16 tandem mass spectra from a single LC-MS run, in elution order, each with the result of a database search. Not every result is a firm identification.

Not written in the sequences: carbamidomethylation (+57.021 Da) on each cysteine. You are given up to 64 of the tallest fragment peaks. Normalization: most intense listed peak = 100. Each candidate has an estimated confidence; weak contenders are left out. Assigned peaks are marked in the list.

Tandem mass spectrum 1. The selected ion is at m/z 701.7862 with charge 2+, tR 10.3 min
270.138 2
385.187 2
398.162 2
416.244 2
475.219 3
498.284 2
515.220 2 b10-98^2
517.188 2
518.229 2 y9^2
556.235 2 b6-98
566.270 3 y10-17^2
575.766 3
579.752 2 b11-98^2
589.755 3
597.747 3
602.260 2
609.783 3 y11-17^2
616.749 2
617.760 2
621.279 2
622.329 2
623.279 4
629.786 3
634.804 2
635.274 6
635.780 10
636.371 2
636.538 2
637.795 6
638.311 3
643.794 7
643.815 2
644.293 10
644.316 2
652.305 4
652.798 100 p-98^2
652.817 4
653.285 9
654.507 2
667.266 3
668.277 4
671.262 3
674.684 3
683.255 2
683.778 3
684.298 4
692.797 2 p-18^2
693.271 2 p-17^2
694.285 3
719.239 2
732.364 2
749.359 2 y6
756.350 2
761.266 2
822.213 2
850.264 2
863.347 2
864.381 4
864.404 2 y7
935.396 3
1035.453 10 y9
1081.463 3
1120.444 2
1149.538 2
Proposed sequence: S[+79.9663]SLGNDETDKEK
Match probability: 0.75
Alternative assignments: SS[+79.9663]LGNDETDKEK (confidence 0.15)
Positional isomers that this scan does not fully resolve.

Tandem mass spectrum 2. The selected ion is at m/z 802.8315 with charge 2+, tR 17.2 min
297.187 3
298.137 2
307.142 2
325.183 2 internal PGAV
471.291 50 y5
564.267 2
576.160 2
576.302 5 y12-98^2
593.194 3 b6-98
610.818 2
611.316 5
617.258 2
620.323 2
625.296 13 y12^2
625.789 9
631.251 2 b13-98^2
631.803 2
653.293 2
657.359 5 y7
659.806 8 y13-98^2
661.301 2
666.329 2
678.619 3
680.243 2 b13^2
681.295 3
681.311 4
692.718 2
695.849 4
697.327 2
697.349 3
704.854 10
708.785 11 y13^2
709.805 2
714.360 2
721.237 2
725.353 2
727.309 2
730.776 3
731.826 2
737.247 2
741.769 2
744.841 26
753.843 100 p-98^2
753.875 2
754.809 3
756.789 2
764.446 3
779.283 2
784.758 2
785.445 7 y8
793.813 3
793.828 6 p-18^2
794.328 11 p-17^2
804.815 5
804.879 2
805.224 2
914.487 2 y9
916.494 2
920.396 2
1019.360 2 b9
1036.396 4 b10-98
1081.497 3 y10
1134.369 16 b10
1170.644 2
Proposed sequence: STS[+79.9663]PAS[+79.9663]EKADPGAVK
Match probability: 0.98
Elemental formula: C60H103N17O30P2
Monoisotopic mass: 1603.6532 Da
Intensity explained: 63%

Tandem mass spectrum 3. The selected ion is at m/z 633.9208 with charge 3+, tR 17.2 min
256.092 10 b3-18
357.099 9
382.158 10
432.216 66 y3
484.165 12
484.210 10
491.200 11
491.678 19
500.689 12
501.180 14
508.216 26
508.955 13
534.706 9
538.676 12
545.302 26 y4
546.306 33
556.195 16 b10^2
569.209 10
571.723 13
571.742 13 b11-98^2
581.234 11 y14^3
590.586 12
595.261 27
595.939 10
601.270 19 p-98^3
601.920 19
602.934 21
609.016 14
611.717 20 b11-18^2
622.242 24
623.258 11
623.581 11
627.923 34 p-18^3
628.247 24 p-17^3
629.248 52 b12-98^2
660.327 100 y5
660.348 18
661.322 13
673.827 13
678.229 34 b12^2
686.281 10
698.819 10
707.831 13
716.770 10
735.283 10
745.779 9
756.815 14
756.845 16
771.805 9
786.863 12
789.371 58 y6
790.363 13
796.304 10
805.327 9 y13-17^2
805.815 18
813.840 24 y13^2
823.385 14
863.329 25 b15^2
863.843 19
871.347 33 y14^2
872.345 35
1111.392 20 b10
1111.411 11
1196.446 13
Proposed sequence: GTDDS[+79.9663]PKDSQEDLQER
Match probability: 0.50
Alternative assignments: GTDDSPKDS[+79.9663]QEDLQER (confidence 0.40)
Positional isomers that this scan does not fully resolve.

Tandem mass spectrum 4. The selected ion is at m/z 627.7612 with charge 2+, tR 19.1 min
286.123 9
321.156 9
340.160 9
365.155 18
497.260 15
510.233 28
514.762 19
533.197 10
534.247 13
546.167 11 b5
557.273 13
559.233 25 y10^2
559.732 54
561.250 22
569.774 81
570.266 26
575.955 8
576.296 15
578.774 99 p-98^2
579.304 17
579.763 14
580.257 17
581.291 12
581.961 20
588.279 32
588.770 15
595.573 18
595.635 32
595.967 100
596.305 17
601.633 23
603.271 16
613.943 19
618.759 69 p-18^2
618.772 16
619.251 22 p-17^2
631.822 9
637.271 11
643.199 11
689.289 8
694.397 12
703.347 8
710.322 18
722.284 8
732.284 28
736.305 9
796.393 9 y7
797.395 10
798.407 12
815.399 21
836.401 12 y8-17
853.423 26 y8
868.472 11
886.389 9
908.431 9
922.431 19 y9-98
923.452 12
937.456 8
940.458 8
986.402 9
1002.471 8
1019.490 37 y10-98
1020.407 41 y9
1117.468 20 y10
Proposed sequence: HPS[+79.9663]GSNVSFSR
Match probability: 0.95
Elemental formula: C49H76N17O20P
Monoisotopic mass: 1253.5190 Da
Intensity explained: 29%

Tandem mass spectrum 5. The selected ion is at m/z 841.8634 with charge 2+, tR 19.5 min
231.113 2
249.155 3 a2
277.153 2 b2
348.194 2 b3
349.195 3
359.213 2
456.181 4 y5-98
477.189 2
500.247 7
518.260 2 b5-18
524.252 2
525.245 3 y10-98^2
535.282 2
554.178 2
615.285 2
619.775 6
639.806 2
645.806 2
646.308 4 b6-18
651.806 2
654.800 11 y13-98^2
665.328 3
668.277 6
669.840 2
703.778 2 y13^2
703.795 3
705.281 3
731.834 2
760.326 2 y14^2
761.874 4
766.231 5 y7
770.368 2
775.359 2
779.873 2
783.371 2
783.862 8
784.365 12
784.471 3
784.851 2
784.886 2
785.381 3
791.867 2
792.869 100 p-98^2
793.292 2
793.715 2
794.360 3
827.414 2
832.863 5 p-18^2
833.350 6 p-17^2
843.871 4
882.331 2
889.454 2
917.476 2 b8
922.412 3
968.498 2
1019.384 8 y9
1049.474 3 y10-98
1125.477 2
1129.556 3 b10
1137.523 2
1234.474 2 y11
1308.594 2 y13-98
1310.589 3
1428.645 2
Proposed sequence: YLATSQPRPDS[+79.9663]SGSH
Match probability: 0.40
Alternative assignments: YLATSQPRPDSSGS[+79.9663]H (confidence 0.30); YLATSQPRPDSS[+79.9663]GSH (confidence 0.30)
Positional isomers that this scan does not fully resolve.

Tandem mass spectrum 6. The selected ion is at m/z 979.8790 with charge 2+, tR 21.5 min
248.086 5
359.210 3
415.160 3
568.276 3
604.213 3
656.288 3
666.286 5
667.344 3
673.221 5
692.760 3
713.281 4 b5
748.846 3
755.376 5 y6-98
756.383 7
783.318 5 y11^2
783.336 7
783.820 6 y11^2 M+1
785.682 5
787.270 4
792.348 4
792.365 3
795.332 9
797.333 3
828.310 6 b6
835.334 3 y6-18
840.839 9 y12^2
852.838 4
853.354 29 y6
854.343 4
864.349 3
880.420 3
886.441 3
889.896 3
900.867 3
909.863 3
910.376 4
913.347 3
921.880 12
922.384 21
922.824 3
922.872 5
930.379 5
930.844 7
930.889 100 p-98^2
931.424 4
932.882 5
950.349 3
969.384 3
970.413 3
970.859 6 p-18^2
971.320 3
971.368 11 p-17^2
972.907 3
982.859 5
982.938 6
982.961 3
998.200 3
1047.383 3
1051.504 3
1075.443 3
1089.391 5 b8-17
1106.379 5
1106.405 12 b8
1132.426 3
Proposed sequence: YDDYRDYDS[+79.9663]PERER
Match probability: 0.90
Elemental formula: C79H112N23O34P
Monoisotopic mass: 1957.7480 Da
Intensity explained: 47%

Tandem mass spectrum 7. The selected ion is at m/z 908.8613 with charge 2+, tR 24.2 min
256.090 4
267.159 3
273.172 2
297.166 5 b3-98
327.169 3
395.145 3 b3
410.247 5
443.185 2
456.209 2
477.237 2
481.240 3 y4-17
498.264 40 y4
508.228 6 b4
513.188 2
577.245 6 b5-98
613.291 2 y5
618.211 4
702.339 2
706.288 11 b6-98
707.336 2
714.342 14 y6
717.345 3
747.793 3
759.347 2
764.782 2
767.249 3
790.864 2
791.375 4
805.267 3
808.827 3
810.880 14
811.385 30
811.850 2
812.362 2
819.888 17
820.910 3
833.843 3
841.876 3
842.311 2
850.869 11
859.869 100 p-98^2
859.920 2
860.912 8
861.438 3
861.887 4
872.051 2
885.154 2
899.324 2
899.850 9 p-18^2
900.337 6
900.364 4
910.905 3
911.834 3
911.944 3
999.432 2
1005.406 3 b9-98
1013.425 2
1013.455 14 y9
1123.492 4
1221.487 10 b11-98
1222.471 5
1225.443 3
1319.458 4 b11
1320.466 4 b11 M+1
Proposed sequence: RAS[+79.9663]IS[+79.9663]EPSDTDPEPR
Match probability: 0.98
Elemental formula: C67H111N21O34P2
Monoisotopic mass: 1815.7078 Da
Intensity explained: 53%

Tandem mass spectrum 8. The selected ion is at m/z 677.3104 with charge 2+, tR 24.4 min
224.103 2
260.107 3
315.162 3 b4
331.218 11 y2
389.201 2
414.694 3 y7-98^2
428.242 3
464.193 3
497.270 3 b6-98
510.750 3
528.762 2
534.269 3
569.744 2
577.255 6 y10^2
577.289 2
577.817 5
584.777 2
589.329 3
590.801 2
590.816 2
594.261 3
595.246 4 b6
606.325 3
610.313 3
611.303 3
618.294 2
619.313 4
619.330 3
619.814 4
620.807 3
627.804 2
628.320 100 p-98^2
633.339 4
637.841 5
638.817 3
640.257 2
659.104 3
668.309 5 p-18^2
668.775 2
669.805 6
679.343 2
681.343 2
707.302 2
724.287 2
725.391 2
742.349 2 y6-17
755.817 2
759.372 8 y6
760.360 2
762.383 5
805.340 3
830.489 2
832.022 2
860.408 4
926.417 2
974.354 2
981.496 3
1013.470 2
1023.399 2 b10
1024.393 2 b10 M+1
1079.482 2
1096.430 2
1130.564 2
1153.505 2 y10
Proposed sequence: SLGGIS[+79.9663]PSEDRR
Match probability: 0.90
Elemental formula: C51H89N18O23P
Monoisotopic mass: 1352.6086 Da
Intensity explained: 51%

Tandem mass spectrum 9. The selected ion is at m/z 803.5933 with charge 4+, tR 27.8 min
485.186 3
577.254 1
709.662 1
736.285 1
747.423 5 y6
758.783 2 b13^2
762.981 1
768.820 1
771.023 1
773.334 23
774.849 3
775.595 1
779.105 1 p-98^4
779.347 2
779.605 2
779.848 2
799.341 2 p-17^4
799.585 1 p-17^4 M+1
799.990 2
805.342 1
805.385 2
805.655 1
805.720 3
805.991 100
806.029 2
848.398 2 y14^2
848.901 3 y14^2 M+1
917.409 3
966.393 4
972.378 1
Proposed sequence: EDSSGMHHENQTYPPYS[+79.9663]PQAQPQPIHR
Match probability: 0.45
Alternative assignments: EDSSGMHHENQTYPPY[+79.9663]SPQAQPQPIHR (confidence 0.10)
Positional isomers that this scan does not fully resolve.

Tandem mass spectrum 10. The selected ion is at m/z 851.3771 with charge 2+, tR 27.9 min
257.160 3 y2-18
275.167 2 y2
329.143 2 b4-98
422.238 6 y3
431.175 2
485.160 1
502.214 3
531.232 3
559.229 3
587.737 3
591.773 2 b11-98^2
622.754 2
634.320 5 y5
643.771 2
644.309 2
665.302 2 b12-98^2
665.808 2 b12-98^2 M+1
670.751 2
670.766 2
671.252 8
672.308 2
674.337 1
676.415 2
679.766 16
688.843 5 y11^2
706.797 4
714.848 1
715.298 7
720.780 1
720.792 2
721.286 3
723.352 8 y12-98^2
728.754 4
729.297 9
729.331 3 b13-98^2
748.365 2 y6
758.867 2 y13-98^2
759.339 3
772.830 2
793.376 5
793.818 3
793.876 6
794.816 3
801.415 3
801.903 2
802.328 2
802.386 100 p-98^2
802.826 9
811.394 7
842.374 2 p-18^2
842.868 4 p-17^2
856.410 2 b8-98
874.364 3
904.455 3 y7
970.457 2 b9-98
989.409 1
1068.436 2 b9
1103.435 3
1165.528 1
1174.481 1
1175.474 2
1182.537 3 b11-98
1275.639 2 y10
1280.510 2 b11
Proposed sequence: SAS[+79.9663]TEELRNPDFQK
Match probability: 0.90
Elemental formula: C68H109N20O29P
Monoisotopic mass: 1700.7407 Da
Intensity explained: 53%

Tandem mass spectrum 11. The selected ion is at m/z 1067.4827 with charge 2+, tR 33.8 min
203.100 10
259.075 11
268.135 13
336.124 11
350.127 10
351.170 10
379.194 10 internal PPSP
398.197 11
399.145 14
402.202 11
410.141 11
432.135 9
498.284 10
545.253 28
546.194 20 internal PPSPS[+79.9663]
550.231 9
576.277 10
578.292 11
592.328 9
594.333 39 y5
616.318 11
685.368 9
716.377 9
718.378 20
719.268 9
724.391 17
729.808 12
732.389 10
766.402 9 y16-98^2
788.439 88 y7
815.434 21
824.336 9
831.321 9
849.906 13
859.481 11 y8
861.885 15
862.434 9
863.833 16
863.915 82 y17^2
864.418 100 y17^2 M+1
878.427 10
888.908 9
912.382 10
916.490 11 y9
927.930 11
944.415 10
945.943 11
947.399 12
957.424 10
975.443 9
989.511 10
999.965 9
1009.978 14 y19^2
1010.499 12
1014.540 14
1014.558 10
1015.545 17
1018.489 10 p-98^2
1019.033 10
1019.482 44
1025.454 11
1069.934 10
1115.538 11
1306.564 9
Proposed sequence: DYEPPSPS[+79.9663]PAPGAPPPPPQR
Match probability: 0.55
Alternative assignments: DYEPPS[+79.9663]PSPAPGAPPPPPQR (confidence 0.30)
Positional isomers that this scan does not fully resolve.

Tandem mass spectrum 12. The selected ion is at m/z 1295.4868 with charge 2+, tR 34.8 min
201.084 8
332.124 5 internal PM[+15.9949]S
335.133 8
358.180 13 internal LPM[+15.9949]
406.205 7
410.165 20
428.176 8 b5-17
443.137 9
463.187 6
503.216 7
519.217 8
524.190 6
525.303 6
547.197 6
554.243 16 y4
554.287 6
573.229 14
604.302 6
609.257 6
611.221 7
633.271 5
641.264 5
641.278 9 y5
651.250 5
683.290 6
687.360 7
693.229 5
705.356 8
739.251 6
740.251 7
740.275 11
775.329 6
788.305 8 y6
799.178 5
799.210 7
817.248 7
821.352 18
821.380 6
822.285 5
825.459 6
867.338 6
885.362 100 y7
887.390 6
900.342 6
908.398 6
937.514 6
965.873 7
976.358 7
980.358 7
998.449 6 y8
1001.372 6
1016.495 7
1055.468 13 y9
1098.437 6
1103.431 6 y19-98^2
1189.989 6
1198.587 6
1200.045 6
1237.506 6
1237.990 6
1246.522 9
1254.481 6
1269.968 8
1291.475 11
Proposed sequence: QASASYDS[+79.9663]EEEEEGLPM[+15.9949]SYDEK
Match probability: 0.45
Alternative assignments: QASASY[+79.9663]DSEEEEEGLPM[+15.9949]SYDEK (confidence 0.35); QASAS[+79.9663]YDSEEEEEGLPM[+15.9949]SYDEK (confidence 0.10)
Positional isomers that this scan does not fully resolve.

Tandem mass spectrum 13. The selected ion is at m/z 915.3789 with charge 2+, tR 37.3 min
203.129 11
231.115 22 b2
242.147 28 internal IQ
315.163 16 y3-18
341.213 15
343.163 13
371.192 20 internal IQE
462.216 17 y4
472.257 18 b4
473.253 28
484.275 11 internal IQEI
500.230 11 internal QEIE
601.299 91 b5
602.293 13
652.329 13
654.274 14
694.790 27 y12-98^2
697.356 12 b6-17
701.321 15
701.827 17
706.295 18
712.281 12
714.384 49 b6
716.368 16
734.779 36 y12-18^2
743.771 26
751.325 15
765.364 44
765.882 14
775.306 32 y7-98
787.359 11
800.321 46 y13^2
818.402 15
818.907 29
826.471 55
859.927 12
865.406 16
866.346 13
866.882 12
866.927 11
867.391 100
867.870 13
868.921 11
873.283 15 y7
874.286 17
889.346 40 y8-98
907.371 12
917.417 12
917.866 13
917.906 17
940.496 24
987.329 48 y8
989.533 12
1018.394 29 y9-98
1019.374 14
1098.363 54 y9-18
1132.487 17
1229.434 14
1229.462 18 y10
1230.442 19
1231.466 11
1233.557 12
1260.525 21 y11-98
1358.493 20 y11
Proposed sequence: MVIQEIENS[+79.9663]EDEEGK
Match probability: 0.99
Elemental formula: C71H117N18O34PS
Monoisotopic mass: 1828.7438 Da
Intensity explained: 47%

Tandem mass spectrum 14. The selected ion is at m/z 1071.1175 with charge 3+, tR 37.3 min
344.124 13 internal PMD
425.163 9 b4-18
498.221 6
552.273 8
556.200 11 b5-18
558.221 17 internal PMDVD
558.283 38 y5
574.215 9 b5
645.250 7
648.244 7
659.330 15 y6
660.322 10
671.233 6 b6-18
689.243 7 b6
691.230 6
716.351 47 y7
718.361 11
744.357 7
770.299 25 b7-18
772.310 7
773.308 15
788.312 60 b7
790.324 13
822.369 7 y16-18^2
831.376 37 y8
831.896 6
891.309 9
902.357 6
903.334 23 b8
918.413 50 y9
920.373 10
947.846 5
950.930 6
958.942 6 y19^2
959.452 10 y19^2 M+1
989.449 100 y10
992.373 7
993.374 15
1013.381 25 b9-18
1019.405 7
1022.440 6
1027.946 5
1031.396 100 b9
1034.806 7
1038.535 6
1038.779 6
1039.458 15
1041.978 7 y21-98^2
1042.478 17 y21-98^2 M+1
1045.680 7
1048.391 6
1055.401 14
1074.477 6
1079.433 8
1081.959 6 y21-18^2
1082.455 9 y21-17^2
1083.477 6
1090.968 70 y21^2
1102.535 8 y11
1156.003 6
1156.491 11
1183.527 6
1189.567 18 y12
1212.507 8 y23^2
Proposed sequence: EESPMDVDQPS[+79.9663]PSAQDTQSIASDGTPQGEK
Match probability: 0.70
Alternative assignments: EESPMDVDQPSPSAQDT[+79.9663]QSIASDGTPQGEK (confidence 0.10); EESPMDVDQPSPS[+79.9663]AQDTQSIASDGTPQGEK (confidence 0.10)
Positional isomers that this scan does not fully resolve.

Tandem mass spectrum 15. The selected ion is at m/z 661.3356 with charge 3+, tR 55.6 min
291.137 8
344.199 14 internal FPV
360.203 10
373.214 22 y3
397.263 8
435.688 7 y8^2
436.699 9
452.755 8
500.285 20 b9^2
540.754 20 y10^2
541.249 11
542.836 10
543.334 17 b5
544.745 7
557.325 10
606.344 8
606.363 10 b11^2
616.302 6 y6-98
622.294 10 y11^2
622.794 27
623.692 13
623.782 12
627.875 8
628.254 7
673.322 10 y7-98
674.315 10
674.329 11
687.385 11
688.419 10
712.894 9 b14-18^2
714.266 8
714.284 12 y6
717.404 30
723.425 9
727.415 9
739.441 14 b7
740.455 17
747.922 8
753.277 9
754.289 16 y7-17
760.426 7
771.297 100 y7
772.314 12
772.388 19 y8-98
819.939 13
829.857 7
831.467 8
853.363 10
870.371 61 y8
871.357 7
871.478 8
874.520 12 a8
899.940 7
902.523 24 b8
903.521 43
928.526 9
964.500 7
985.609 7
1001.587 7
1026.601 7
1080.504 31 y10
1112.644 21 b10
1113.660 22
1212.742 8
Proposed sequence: GKPIFPVYPLVGSSS[+79.9663]PTR
Match probability: 0.75
Alternative assignments: GKPIFPVYPLVGSS[+79.9663]SPTR (confidence 0.10)
Positional isomers that this scan does not fully resolve.

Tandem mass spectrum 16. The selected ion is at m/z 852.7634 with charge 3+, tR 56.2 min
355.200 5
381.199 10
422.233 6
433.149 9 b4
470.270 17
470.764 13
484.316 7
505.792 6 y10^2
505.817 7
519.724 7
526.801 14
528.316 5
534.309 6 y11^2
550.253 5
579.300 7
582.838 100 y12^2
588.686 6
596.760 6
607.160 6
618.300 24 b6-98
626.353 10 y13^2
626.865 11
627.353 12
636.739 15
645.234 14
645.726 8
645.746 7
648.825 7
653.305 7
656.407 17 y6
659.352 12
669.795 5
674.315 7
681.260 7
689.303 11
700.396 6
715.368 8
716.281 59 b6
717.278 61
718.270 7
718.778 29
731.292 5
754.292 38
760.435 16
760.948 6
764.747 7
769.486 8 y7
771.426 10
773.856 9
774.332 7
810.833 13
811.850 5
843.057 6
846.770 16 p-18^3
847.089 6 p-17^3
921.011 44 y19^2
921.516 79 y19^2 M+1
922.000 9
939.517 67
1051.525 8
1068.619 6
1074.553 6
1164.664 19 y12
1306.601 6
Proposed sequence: APS[+79.9663]PPWPPQGPLSPGPGSLPLSIAR
Match probability: 0.90
Elemental formula: C115H179N30O34P
Monoisotopic mass: 2555.2938 Da
Intensity explained: 41%

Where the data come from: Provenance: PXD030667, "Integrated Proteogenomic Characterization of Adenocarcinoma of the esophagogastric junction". The sample derives from Homo sapiens. Peptides were produced with trypsin as the protease. The spectra were recorded on autoflex.